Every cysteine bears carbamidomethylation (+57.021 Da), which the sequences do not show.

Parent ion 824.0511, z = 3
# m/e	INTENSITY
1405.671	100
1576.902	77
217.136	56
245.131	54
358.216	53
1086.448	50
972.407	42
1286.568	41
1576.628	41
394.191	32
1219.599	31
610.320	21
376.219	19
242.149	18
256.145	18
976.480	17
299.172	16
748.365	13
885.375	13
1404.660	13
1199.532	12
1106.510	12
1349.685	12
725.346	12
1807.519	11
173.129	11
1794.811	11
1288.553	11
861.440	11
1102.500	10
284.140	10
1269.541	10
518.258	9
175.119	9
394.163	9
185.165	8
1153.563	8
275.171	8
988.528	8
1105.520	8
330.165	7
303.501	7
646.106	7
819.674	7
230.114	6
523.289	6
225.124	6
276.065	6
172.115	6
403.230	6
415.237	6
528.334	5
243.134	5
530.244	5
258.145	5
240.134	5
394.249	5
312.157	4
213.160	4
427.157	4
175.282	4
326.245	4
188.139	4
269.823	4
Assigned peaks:
  275.171 y2
  376.219 y3
  523.289 y4
  610.320 y5
  725.346 y6
  885.375 y7
  972.407 y8
  1086.448 y9
  1199.532 y10
  1286.568 y11
  245.131 b2
  358.216 b3
  258.145 y2-NH3
  1269.541 y11-NH3
  217.136 a2
  326.245 int(LLV)
Proposed peptide: MLLVADGSNPWSLNSCDSFTQK
Confidence in the match: 99%
Chemical formula: C106H164N28O36S2
Theoretical neutral mass: 2469.1304 Da
Error: +0.4 ppm
Explained intensity: 39%
Bond coverage: 12 of 21
Residues the ladder does not order: M1-L2, V4-W11, Q21-K22
Another precursor seems to contribute: LQGELEDLMVDVER/2 at m/z 823.41, with y1 175.119, b2 242.149, b3 299.172, y3 403.230, y4 518.258, y6 748.365, y8 976.480, y9 1105.520, y12 1404.660

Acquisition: Sample species: Schistosoma mansoni. Sample details: material: esophageal fragment; time: adult, 45 days after mouse infection. Digested with trypsin.